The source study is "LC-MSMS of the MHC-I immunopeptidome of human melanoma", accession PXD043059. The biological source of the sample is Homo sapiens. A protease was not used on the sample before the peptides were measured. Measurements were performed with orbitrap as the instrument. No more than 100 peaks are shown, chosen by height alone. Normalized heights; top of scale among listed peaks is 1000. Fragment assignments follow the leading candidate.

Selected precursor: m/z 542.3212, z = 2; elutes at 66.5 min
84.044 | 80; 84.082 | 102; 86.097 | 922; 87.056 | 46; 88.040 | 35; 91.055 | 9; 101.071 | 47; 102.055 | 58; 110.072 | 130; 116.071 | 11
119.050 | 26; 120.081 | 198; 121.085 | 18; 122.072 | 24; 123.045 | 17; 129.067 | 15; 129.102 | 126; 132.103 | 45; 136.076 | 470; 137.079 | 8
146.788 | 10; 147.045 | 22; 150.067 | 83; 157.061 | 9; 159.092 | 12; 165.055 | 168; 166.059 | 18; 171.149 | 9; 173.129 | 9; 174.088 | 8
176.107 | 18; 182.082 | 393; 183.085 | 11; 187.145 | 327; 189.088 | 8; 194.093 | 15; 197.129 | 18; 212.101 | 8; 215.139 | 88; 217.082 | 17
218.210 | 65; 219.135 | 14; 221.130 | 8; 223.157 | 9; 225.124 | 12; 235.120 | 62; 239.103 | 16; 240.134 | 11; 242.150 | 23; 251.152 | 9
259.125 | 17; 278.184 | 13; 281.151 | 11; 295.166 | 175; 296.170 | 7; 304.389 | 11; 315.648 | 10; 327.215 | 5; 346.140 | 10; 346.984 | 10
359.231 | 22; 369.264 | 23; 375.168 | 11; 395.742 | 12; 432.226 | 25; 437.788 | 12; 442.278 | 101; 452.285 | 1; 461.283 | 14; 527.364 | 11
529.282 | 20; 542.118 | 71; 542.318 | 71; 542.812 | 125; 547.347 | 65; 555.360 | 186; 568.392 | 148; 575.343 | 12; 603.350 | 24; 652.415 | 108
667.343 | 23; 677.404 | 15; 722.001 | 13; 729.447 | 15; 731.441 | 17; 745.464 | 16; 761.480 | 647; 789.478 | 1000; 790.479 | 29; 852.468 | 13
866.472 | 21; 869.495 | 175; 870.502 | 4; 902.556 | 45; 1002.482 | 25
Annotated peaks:
182.08,y(1)
295.17,y(2)
432.23,y(3)
529.28,y(4)
869.50,y(7)
215.14,b(2)
442.28,b(4)
555.36,b(5)
278.18,b(5)++
652.42,b(6)
789.48,b(7)
902.56,b(8)
852.47,y(7)-NH3
197.13,b(2)-H2O
187.15,a(2)
527.36,a(5)
761.48,a(7)
542.32,parent++
223.16,HL-CO internal
235.12,PH internal
251.15,HL internal
86.10,Imm-L/I
110.07,Imm-H
136.08,Imm-Y
137.08,Imm-Y isotope
183.09,y(1) isotope
296.17,y(2) isotope
790.48,b(7) isotope
870.50,y(7) isotope
Peptide call: TLARLPHLY
Match probability: 0.99
Alternatives: n/a
Mods: none
Monoisotopic mass: 1082.6237 Da
Mass error: +3.9 ppm
Matched intensity: 70%
Protein match: Tuberin (TSC2, P49815)
Residues: 849-857
Neutral mass: 1082.628 Da